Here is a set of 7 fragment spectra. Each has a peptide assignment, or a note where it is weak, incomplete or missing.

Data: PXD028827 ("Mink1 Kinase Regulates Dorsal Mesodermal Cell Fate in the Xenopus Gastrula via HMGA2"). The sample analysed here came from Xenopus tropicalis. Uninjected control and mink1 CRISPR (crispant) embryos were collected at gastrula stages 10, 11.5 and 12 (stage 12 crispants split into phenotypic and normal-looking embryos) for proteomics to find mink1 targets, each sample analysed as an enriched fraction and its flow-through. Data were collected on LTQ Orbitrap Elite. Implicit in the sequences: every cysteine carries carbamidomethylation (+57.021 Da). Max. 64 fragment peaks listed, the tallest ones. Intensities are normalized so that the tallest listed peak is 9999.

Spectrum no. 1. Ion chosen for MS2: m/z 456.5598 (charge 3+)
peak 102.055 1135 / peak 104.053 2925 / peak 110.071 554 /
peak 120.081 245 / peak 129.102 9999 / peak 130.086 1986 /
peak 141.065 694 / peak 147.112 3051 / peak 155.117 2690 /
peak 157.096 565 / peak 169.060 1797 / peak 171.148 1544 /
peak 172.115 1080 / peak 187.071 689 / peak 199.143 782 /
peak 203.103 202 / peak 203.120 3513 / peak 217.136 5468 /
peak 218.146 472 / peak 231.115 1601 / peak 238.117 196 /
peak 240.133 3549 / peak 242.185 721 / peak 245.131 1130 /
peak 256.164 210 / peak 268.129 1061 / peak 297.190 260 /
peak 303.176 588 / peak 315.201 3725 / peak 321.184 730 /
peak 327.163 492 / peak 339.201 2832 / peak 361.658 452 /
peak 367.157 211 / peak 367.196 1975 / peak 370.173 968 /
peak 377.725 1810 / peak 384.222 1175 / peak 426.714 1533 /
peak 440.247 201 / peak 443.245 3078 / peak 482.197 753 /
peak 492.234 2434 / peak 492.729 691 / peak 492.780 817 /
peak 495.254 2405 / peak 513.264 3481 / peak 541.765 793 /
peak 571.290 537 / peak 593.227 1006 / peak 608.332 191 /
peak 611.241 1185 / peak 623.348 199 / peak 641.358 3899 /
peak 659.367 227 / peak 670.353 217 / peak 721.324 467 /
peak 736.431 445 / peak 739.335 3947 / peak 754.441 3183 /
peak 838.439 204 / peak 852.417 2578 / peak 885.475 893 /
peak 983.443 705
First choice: EGVVMLKES(+79.97)PAK, 99%
Cleavages seen: 10 of 11
Annotation:
peak 102.055 1135 a1 / peak 104.053 2925 imm. M / peak 110.071 554 ? /
peak 120.081 245 ? / peak 129.102 9999 y1-H2O / peak 130.086 1986 y1-NH3 /
peak 141.065 694 ? / peak 147.112 3051 y1 / peak 155.117 2690 ? /
peak 157.096 565 int(GV) / peak 169.060 1797 b2-H2O / peak 171.148 1544 int(VV-CO) /
peak 172.115 1080 ? / peak 187.071 689 b2 / peak 199.143 782 int(VV) /
peak 203.103 202 ? / peak 203.120 3513 int(VM-CO) / peak 217.136 5468 int(ML-CO) /
peak 218.146 472 y2 / peak 231.115 1601 int(VM) / peak 238.117 196 ? /
peak 240.133 3549 ? / peak 242.185 721 int(LK) / peak 245.131 1130 int(ML) /
peak 256.164 210 int(GVV) / peak 268.129 1061 b3-H2O / peak 297.190 260 y3-H2O /
peak 303.176 588 ? / peak 315.201 3725 y3 / peak 321.184 730 y6-H3PO4^2+ /
peak 327.163 492 ? / peak 339.201 2832 ? / peak 361.658 452 y6-NH3^2+ /
peak 367.157 211 ? / peak 367.196 1975 b4-H2O / peak 370.173 968 y6^2+ /
peak 377.725 1810 y7-H3PO4^2+ / peak 384.222 1175 y4-H3PO4 / peak 426.714 1533 y7^2+ /
peak 440.247 201 ? / peak 443.245 3078 y8-H3PO4^2+ / peak 482.197 753 y4 /
peak 492.234 2434 y8^2+ / peak 492.729 691 y8^2+ 13C / peak 492.780 817 y9-H3PO4^2+ /
peak 495.254 2405 ? / peak 513.264 3481 y5-H3PO4 / peak 541.765 793 y9^2+ /
peak 571.290 537 ? / peak 593.227 1006 y5-H2O / peak 608.332 191 ? /
peak 611.241 1185 y5 / peak 623.348 199 ? / peak 641.358 3899 y6-H3PO4 /
peak 659.367 227 ? / peak 670.353 217 ? / peak 721.324 467 y6-H2O /
peak 736.431 445 ? / peak 739.335 3947 y6 / peak 754.441 3183 y7-H3PO4 /
peak 838.439 204 ? / peak 852.417 2578 y7 / peak 885.475 893 y8-H3PO4 /
peak 983.443 705 y8

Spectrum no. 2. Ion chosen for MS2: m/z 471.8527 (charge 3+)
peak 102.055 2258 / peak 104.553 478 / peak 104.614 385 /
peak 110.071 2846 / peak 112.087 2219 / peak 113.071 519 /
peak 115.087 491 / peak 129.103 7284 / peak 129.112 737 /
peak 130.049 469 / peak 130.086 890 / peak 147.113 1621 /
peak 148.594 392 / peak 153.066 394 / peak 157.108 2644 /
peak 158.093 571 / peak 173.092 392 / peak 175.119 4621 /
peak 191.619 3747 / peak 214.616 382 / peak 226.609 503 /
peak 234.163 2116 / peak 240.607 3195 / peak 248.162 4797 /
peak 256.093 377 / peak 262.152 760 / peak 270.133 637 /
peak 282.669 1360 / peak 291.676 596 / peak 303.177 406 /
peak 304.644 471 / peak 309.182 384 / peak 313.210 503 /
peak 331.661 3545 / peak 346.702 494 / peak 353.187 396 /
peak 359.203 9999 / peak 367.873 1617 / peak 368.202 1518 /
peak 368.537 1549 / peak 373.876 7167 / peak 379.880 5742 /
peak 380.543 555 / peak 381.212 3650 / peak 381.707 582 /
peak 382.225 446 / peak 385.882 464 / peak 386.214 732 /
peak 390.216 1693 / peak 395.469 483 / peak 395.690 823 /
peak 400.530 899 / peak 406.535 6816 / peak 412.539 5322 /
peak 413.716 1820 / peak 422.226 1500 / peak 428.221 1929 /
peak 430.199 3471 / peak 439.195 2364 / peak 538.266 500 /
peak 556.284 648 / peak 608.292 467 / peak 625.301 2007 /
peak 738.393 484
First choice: RRS(+79.97)LS(+79.97)QS(+79.97)PSR, 99%
Cleavages seen: 5 of 9
Annotation:
peak 102.055 2258 ? / peak 104.553 478 ? / peak 104.614 385 ? /
peak 110.071 2846 ? / peak 112.087 2219 imm. R-NH3 / peak 113.071 519 ? /
peak 115.087 491 ? / peak 129.103 7284 ? / peak 129.112 737 a1 /
peak 130.049 469 ? / peak 130.086 890 ? / peak 147.113 1621 ? /
peak 148.594 392 b2-NH3^2+ / peak 153.066 394 ? / peak 157.108 2644 b2^2+ /
peak 158.093 571 y1-NH3 / peak 173.092 392 ? / peak 175.119 4621 y1 /
peak 191.619 3747 b3-H3PO4^2+ / peak 214.616 382 y4-H3PO4^2+ / peak 226.609 503 ? /
peak 234.163 2116 ? / peak 240.607 3195 b3^2+ / peak 248.162 4797 b4-H3PO4^2+ /
peak 256.093 377 ? / peak 262.152 760 y2 / peak 270.133 637 ? /
peak 282.669 1360 ? / peak 291.676 596 ? / peak 303.177 406 ? /
peak 304.644 471 ? / peak 309.182 384 ? / peak 313.210 503 b2 /
peak 331.661 3545 b5-H3PO4^2+ / peak 346.702 494 ? / peak 353.187 396 ? /
peak 359.203 9999 y3 / peak 367.873 1617 ? / peak 368.202 1518 ? /
peak 368.537 1549 ? / peak 373.876 7167 ? / peak 379.880 5742 ? /
peak 380.543 555 ? / peak 381.212 3650 ? / peak 381.707 582 ? /
peak 382.225 446 ? / peak 385.882 464 ? / peak 386.214 732 ? /
peak 390.216 1693 ? / peak 395.469 483 ? / peak 395.690 823 b6-H3PO4^2+ /
peak 400.530 899 ? / peak 406.535 6816 ? / peak 412.539 5322 ? /
peak 413.716 1820 ? / peak 422.226 1500 ? / peak 428.221 1929 y4-H3PO4 /
peak 430.199 3471 ? / peak 439.195 2364 p-H3PO4^3+ / peak 538.266 500 ? /
peak 556.284 648 y5-H3PO4 / peak 608.292 467 ? / peak 625.301 2007 ? /
peak 738.393 484 ?

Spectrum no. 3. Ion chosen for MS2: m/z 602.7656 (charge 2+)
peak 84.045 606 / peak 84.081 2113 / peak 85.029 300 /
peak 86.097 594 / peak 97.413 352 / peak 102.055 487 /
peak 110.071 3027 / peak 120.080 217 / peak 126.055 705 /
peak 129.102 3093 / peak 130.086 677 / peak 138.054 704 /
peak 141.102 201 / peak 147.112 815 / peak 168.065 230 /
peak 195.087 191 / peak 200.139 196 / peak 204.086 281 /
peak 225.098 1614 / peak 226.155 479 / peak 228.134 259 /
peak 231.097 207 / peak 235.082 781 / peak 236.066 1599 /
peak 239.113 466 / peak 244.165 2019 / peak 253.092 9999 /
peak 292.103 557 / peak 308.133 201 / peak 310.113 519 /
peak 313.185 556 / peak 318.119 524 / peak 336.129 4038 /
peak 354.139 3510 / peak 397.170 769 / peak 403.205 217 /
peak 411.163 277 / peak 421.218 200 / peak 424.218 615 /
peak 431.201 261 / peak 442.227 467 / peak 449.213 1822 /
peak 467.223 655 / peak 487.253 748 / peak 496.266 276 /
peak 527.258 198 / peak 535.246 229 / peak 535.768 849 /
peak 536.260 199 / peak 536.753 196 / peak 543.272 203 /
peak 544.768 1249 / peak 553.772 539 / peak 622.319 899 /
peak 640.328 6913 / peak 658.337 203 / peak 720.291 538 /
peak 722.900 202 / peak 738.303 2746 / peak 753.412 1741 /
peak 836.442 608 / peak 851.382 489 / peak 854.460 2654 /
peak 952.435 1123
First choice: DHTIPTES(+79.97)PK, 98%
Cleavages seen: 6 of 9
Annotation:
peak 84.045 606 imm. E-H2O / peak 84.081 2113 imm. K-NH3 / peak 85.029 300 ? /
peak 86.097 594 imm. L/I / peak 97.413 352 ? / peak 102.055 487 imm. E /
peak 110.071 3027 imm. H / peak 120.080 217 ? / peak 126.055 705 ? /
peak 129.102 3093 y1-H2O / peak 130.086 677 y1-NH3 / peak 138.054 704 ? /
peak 141.102 201 ? / peak 147.112 815 y1 / peak 168.065 230 ? /
peak 195.087 191 ? / peak 200.139 196 ? / peak 204.086 281 ? /
peak 225.098 1614 a2 / peak 226.155 479 y2-H2O / peak 228.134 259 ? /
peak 231.097 207 int(TE) / peak 235.082 781 b2-H2O / peak 236.066 1599 ? /
peak 239.113 466 int(HT) / peak 244.165 2019 y2 / peak 253.092 9999 b2 /
peak 292.103 557 ? / peak 308.133 201 ? / peak 310.113 519 ? /
peak 313.185 556 y3-H3PO4 / peak 318.119 524 ? / peak 336.129 4038 b3-H2O /
peak 354.139 3510 b3 / peak 397.170 769 ? / peak 403.205 217 ? /
peak 411.163 277 y3 / peak 421.218 200 ? / peak 424.218 615 ? /
peak 431.201 261 ? / peak 442.227 467 y4-H3PO4 / peak 449.213 1822 b4-H2O /
peak 467.223 655 b4 / peak 487.253 748 ? / peak 496.266 276 y9-H3PO4^2+ /
peak 527.258 198 ? / peak 535.246 229 ? / peak 535.768 849 ? /
peak 536.260 199 ? / peak 536.753 196 ? / peak 543.272 203 y5-H3PO4 /
peak 544.768 1249 ? / peak 553.772 539 p-H3PO4^2+ / peak 622.319 899 ? /
peak 640.328 6913 y6-H3PO4 / peak 658.337 203 ? / peak 720.291 538 y6-H2O /
peak 722.900 202 ? / peak 738.303 2746 y6 / peak 753.412 1741 y7-H3PO4 /
peak 836.442 608 ? / peak 851.382 489 y7 / peak 854.460 2654 y8-H3PO4 /
peak 952.435 1123 y8

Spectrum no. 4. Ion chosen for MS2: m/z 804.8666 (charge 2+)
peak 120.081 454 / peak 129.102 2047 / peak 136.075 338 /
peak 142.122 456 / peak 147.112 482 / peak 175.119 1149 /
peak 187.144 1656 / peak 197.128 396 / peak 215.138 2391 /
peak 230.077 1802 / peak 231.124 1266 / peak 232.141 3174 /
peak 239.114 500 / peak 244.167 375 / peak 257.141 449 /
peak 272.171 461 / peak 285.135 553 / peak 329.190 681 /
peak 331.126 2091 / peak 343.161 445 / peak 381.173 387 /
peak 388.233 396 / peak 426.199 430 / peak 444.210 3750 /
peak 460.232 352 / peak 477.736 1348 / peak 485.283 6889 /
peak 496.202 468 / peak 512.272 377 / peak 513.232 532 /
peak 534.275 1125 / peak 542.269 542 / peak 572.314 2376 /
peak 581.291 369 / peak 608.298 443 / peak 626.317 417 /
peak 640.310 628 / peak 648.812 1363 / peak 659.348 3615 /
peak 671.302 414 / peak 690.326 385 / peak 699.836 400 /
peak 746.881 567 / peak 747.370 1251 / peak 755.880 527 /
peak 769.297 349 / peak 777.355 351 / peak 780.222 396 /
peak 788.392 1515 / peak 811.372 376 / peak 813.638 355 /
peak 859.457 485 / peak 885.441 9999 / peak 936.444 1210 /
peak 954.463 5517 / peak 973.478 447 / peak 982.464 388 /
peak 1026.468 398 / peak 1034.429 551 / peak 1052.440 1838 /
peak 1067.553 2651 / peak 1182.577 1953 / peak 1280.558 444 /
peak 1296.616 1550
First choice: LTNDIS(+79.97)PESSPGVGR, 99%
Cleavages seen: 12 of 14
Annotation:
peak 120.081 454 ? / peak 129.102 2047 ? / peak 136.075 338 ? /
peak 142.122 456 ? / peak 147.112 482 ? / peak 175.119 1149 y1 /
peak 187.144 1656 a2 / peak 197.128 396 b2-H2O / peak 215.138 2391 b2 /
peak 230.077 1802 int(ND) / peak 231.124 1266 ? / peak 232.141 3174 y2 /
peak 239.114 500 ? / peak 244.167 375 ? / peak 257.141 449 ? /
peak 272.171 461 ? / peak 285.135 553 ? / peak 329.190 681 ? /
peak 331.126 2091 int(TND) / peak 343.161 445 int(NDI) / peak 381.173 387 ? /
peak 388.233 396 y4 / peak 426.199 430 b4-H2O / peak 444.210 3750 b4 /
peak 460.232 352 ? / peak 477.736 1348 y10-H3PO4^2+ / peak 485.283 6889 y5 /
peak 496.202 468 ? / peak 512.272 377 ? / peak 513.232 532 ? /
peak 534.275 1125 y11-H3PO4^2+ / peak 542.269 542 ? / peak 572.314 2376 y6 /
peak 581.291 369 ? / peak 608.298 443 ? / peak 626.317 417 b6-H3PO4 /
peak 640.310 628 ? / peak 648.812 1363 y13-H3PO4^2+ / peak 659.348 3615 y7 /
peak 671.302 414 ? / peak 690.326 385 ? / peak 699.836 400 ? /
peak 746.881 567 ? / peak 747.370 1251 ? / peak 755.880 527 p-H3PO4^2+ /
peak 769.297 349 ? / peak 777.355 351 ? / peak 780.222 396 ? /
peak 788.392 1515 y8 / peak 811.372 376 ? / peak 813.638 355 ? /
peak 859.457 485 ? / peak 885.441 9999 y9 / peak 936.444 1210 ? /
peak 954.463 5517 y10-H3PO4 / peak 973.478 447 ? / peak 982.464 388 ? /
peak 1026.468 398 b10-H3PO4 / peak 1034.429 551 y10-H2O / peak 1052.440 1838 y10 /
peak 1067.553 2651 y11-H3PO4 / peak 1182.577 1953 y12-H3PO4 / peak 1280.558 444 y12 /
peak 1296.616 1550 y13-H3PO4

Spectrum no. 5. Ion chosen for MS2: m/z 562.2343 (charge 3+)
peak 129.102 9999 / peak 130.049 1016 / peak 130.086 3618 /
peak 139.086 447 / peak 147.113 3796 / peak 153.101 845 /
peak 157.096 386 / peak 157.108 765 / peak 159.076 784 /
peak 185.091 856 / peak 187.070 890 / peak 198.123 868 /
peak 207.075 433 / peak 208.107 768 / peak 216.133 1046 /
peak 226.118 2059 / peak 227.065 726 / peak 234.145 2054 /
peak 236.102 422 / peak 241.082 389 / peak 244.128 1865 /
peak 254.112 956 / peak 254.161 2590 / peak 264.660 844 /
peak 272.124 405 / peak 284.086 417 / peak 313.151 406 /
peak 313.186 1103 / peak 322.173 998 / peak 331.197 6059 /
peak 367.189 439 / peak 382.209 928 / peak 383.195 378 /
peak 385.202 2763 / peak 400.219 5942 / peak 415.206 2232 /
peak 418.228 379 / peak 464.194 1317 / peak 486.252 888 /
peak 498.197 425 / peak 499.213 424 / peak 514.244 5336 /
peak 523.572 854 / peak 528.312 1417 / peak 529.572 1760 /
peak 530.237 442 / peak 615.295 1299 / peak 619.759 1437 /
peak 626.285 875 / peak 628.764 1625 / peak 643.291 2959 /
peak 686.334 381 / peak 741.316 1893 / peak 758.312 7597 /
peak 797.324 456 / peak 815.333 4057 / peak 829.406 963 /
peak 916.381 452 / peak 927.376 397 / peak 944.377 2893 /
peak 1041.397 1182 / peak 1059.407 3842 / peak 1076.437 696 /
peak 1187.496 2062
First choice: RPMEEDGEDKS(+79.97)PSK, 99%
Cleavages seen: 12 of 13
Annotation:
peak 129.102 9999 y1-H2O / peak 130.049 1016 ? / peak 130.086 3618 y1-NH3 /
peak 139.086 447 ? / peak 147.113 3796 y1 / peak 153.101 845 ? /
peak 157.096 386 y3-H2O^2+ / peak 157.108 765 ? / peak 159.076 784 int(GE-CO) /
peak 185.091 856 int(PS) / peak 187.070 890 int(GE) / peak 198.123 868 ? /
peak 207.075 433 ? / peak 208.107 768 ? / peak 216.133 1046 y2-H2O /
peak 226.118 2059 ? / peak 227.065 726 ? / peak 234.145 2054 y2 /
peak 236.102 422 ? / peak 241.082 389 ? / peak 244.128 1865 int(DK) /
peak 254.112 956 ? / peak 254.161 2590 b2 / peak 264.660 844 y5-H3PO4^2+ /
peak 272.124 405 ? / peak 284.086 417 ? / peak 313.151 406 ? /
peak 313.186 1103 y3-H2O / peak 322.173 998 y6-H3PO4^2+ / peak 331.197 6059 y3 /
peak 367.189 439 b3-H2O / peak 382.209 928 ? / peak 383.195 378 ? /
peak 385.202 2763 b3 / peak 400.219 5942 y4-H3PO4 / peak 415.206 2232 y8-H3PO4^2+ /
peak 418.228 379 ? / peak 464.194 1317 y8^2+ / peak 486.252 888 a4 /
peak 498.197 425 y4 / peak 499.213 424 ? / peak 514.244 5336 b4 /
peak 523.572 854 ? / peak 528.312 1417 y5-H3PO4 / peak 529.572 1760 p-H3PO4^3+ /
peak 530.237 442 ? / peak 615.295 1299 a5 / peak 619.759 1437 ? /
peak 626.285 875 y5 / peak 628.764 1625 b11-H3PO4^2+ / peak 643.291 2959 b5 /
peak 686.334 381 ? / peak 741.316 1893 y6 / peak 758.312 7597 b6 /
peak 797.324 456 b7-H2O / peak 815.333 4057 b7 / peak 829.406 963 y8-H3PO4 /
peak 916.381 452 a8 / peak 927.376 397 y8 / peak 944.377 2893 b8 /
peak 1041.397 1182 b9-H2O / peak 1059.407 3842 b9 / peak 1076.437 696 ? /
peak 1187.496 2062 b10

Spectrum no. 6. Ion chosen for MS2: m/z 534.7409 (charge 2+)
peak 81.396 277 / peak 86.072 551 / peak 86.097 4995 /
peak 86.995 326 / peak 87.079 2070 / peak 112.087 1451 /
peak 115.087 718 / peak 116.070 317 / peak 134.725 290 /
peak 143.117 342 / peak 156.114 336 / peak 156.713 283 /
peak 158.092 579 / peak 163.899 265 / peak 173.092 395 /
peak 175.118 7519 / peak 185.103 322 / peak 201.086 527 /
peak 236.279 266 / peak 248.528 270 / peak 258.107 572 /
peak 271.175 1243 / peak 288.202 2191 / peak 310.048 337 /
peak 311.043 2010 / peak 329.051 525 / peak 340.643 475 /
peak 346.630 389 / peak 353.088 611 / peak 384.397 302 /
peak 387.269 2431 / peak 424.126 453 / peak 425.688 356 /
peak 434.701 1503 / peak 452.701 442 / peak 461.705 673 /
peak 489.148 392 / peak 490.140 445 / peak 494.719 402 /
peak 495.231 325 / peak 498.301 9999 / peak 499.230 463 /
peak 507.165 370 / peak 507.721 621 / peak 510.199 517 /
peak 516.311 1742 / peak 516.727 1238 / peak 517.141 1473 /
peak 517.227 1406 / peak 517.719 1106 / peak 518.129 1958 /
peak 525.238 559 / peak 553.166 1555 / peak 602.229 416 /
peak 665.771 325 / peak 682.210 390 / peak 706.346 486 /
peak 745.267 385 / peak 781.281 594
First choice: no confident match

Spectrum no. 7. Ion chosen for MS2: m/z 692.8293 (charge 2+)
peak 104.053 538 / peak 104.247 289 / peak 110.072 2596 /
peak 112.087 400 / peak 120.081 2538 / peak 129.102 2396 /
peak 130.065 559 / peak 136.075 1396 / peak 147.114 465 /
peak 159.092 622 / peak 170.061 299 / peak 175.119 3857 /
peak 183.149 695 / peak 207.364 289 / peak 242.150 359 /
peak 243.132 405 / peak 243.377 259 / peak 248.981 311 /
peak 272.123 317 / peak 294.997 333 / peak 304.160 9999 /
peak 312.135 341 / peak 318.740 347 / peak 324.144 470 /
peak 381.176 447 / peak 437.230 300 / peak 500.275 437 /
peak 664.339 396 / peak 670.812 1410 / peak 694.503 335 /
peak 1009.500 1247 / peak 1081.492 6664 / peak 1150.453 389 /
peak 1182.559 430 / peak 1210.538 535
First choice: none found